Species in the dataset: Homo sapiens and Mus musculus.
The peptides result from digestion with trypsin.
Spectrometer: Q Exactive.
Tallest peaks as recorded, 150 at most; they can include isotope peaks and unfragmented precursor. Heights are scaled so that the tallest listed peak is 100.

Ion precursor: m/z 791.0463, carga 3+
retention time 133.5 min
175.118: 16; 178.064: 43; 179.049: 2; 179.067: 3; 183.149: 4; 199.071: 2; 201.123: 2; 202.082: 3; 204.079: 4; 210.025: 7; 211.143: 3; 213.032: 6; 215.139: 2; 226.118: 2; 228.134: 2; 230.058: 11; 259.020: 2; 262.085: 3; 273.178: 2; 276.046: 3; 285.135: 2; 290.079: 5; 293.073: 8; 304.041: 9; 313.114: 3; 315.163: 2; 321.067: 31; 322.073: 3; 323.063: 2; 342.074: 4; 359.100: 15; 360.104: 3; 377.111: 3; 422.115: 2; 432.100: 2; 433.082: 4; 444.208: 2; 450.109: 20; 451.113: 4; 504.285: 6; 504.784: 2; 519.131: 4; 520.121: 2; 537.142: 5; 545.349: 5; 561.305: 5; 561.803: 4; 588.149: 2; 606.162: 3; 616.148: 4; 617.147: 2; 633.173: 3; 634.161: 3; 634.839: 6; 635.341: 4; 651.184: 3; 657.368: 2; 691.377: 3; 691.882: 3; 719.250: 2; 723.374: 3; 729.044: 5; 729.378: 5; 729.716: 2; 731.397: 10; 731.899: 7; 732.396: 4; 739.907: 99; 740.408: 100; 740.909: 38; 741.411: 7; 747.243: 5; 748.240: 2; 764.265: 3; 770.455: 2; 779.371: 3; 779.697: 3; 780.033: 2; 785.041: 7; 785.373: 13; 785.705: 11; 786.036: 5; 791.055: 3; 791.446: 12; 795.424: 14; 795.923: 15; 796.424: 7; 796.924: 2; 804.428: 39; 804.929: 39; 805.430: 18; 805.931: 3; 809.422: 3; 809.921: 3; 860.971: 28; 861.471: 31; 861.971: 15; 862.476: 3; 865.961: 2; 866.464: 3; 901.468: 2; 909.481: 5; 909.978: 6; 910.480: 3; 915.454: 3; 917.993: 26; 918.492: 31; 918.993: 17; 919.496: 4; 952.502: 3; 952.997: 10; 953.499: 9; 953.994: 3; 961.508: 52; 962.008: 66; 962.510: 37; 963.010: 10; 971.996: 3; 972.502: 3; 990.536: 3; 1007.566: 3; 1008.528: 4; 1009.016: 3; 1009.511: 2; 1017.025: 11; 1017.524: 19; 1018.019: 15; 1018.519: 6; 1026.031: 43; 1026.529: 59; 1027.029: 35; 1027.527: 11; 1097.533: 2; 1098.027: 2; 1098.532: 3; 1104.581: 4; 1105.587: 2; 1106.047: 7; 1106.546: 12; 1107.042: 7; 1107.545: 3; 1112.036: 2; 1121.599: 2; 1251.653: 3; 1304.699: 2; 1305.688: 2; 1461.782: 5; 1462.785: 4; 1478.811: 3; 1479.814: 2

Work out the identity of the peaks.
175.118: y1, 545.349: y4, 273.178: y4 2+, 1007.566: y8, 504.285: y8 2+, 1121.599: y9, 561.305: y9 2+, 634.839: y10 2+, 691.377: y11 2+, 1478.811: y12, 739.907: y12 2+, 804.428: y13 2+, 860.971: y14 2+, 917.993: y15 2+, 961.508: y16 2+, 1026.031: y17 2+, 1106.047: y18 2+, 321.067: b2, 450.109: b3, 537.142: b4, 651.184: b5, 764.265: b6, 657.368: y5-NH3, 770.455: y6-NH3, 990.536: y8-NH3, 1104.581: y9-NH3, 1251.653: y10-NH3, 1461.782: y12-NH3, 731.397: y12-NH3 2+, 795.424: y13-H2O 2+, 909.481: y15-NH3 2+, 952.502: y16-H2O 2+, 952.997: y16-NH3 2+, 1017.025: y17-H2O 2+, 1017.524: y17-NH3 2+, 1097.533: y18-NH3 2+, 432.100: b3-H2O, 519.131: b4-H2O, 633.173: b5-H2O, 634.161: b5-NH3, 747.243: b6-NH3, 293.073: a2, 422.115: a3, 785.041: p-H2O 3+, 785.373: p-NH3 3+, 183.149: internal PL-CO, 202.082: internal SN, 211.143: internal PL, 215.139: internal TL, 228.134: internal NL, 262.085: internal C(+57.02)E-CO, 290.079: internal C(+57.02)E, 315.163: internal SNL, 359.100: internal C(+57.02)ES-H2O, 377.111: internal C(+57.02)ES, 444.208: internal ESNL, 322.073: b2 iso1, 360.104: internal C(+57.02)ES-H2O iso1, 451.113: b3 iso1, 504.784: y8 2+ iso1, 561.803: y9 2+ iso1, 635.341: y10 2+ iso1, 691.882: y11 2+ iso1, 731.899: y12-NH3 2+ iso1, 732.396: y12-NH3 2+ iso2, 740.408: y12 2+ iso1, 740.909: y12 2+ iso2, 741.411: y12 2+ iso3, 748.240: b6-NH3 iso1, 785.705: p-NH3 3+ iso1, 786.036: p-NH3 3+ iso2, 795.923: y13-H2O 2+ iso1, 796.424: y13-H2O 2+ iso2, 796.924: y13-H2O 2+ iso3, 804.929: y13 2+ iso1, 805.430: y13 2+ iso2, 805.931: y13 2+ iso3, 861.471: y14 2+ iso1, 861.971: y14 2+ iso2, 862.476: y14 2+ iso3, 909.978: y15-NH3 2+ iso1, 910.480: y15-NH3 2+ iso2, 918.492: y15 2+ iso1, 918.993: y15 2+ iso2, 919.496: y15 2+ iso3, 953.499: y16-NH3 2+ iso1, 953.994: y16-NH3 2+ iso2, 962.008: y16 2+ iso1, 962.510: y16 2+ iso2, 963.010: y16 2+ iso3, 1018.019: y17-NH3 2+ iso1, 1018.519: y17-NH3 2+ iso2, 1026.529: y17 2+ iso1, 1027.029: y17 2+ iso2, 1027.527: y17 2+ iso3, 1098.027: y18-NH3 2+ iso1, 1098.532: y18-NH3 2+ iso2, 1105.587: y9-NH3 iso1, 1106.546: y18 2+ iso1, 1107.042: y18 2+ iso2, 1107.545: y18 2+ iso3, 1462.785: y12-NH3 iso1, 1479.814: y12 iso1

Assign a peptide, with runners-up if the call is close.
C(+57.02)C(+57.02)ESNLEPLFNGYIETLRR - very strong

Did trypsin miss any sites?
Number missed: 1, directly after R18.

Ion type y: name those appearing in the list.
y1, y4, y8, y9, y10, y11, y12, y13, y14, y15, y16, y17 and y18.

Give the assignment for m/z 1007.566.
The ion y8 gives the peak at m/z 1007.566; it corresponds to the last 8 residues (GYIETLRR), charge 1+.

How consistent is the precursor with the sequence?
The expected m/z is 791.0438, making the error +3.1 ppm.